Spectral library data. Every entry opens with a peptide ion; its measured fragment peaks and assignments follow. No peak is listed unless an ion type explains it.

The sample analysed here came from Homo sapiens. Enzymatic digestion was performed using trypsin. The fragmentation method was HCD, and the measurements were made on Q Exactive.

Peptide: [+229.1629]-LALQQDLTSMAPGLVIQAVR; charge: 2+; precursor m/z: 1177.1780
175.1190	23	y1
230.1702	80	tag ion
268.1656	14	PGL internal
315.2593	37	a1
343.2542	68	b1
367.2340	15	PGLV internal
386.2965	18	a2
414.2914	100	b2
473.2836	9	y4
499.3801	13	a3
527.3755	56	b3
586.3674	10	y5
627.4397	9	a4
655.4341	42	b4
783.4928	15	b5
898.5198	56	b6
952.5938	45	y9
1011.6055	14	b7
1023.6313	22	y10
1112.6520	12	b8
1154.6692	12	y11
1168.6675	9	precursor-NH3 2+
1181.6736	11	b9-H2O
1199.6840	10	b9
1241.7023	21	y12
1342.7504	23	y13
1401.7583	20	b11
1455.8372	35	y14
1456.8365	35	y14 13C
1570.8606	19	y15
1698.9178	11	y16
1699.9244	15	y16 13C
1809.9646	12	y17-NH3
1826.9821	12	y17
1827.9811	16	y17 13C
2011.0992	10	y19
2012.1067	17	y19 13C
P(correct): 0.99

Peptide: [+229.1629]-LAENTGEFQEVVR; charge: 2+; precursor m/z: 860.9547
120.0808	18	immonium F
158.0920	6	y1-NH3
175.1188	35	y1
230.1699	100	tag ion
257.1601	9	y2-NH3
258.1077	9	QE internal
274.1867	6	y2
276.1338	8	FQ internal
315.2590	31	a1
343.2537	41	b1
373.2553	17	y3
386.2956	9	a2
405.1767	7	EFQ internal
414.2907	26	b2
543.3337	19	b3
657.3751	12	b4
758.4221	7	b5
777.4235	18	y6
815.4421	13	b6
944.4860	33	b7
963.4891	9	y8
1064.5387	8	y9
1091.5563	8	b8
1178.5734	16	y10
1307.6177	11	y11
1348.6586	8	b10
1378.6586	22	y12
1379.6589	28	y12 13C
P(correct): 0.99

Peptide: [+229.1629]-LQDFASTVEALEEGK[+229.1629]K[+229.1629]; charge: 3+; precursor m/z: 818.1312
120.0806	8	immonium F
230.1698	100	tag ion
315.2587	25	a1
343.2538	26	b1
376.2749	45	y1
395.7800	19	y3 2+
460.3001	7	y4 2+
471.3130	16	b2
524.8228	5	y5 2+
586.3388	75	b3
616.8812	6	y7 2+
681.4046	6	y8 2+
730.9417	6	y9 2+
733.4048	25	b4
790.5538	19	y3
804.4451	25	b5
891.4756	15	b6
919.5959	15	y4
934.0338	6	y13 2+
974.5094	13	b7-H2O
992.5215	17	b7
1048.6398	20	y5
1161.7219	21	y6
1220.6343	6	b9
1232.7528	15	y7
1361.8014	16	y8
P(correct): 0.99